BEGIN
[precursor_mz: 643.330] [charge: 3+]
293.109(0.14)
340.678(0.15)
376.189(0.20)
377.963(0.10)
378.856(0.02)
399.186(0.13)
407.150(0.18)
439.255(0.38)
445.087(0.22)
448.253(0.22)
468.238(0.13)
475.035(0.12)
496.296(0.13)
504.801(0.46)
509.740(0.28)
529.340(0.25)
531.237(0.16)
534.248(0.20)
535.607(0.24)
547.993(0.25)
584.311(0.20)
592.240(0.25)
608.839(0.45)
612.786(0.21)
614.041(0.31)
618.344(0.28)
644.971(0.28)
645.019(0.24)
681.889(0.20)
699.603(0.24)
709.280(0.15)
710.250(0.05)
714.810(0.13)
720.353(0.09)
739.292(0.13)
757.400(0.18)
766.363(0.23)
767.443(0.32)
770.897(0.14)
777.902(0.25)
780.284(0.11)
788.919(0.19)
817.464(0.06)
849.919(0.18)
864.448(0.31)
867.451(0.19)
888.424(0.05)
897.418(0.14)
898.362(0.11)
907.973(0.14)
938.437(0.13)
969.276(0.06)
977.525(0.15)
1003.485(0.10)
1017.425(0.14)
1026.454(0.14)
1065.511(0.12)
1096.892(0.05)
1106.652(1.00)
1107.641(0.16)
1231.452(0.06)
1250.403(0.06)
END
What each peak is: 529.340 -> y5; 767.443 -> y7; 448.253 -> y8++; 504.801 -> y9++; 864.448 -> y15++; 907.973 -> y16++; 531.237 -> b5; 439.255 -> y8-H2O++; 496.296 -> y9-NH3++; 608.839 -> y11-H2O++; 399.186 -> b4-H2O
Likeliest peptide: ISSENYEPLQTHLAAVR (prob. 90%)
Formula: C84H134N24O28
Theoretical neutral mass: 1926.9799 Da
Matched intensity: 25%
Backbone bonds with an ion: 7 of 16
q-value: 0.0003
Neutral mass: 1926.968 Da

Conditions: Biological source: Mus musculus. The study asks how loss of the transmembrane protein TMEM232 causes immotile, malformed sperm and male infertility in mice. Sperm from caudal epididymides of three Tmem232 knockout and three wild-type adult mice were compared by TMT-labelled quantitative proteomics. Sample conditions: material: sperm from caudal epididymis; time: 8 weeks old; multiplexed genotypes: Tmem232 knockout and wild type. Proteins were subjected to digestion with trypsin. Spectrometer: timsTOF Pro. The peak lists were processed by MaxQuant, which moves fragments of known charge to their 1+ m/z.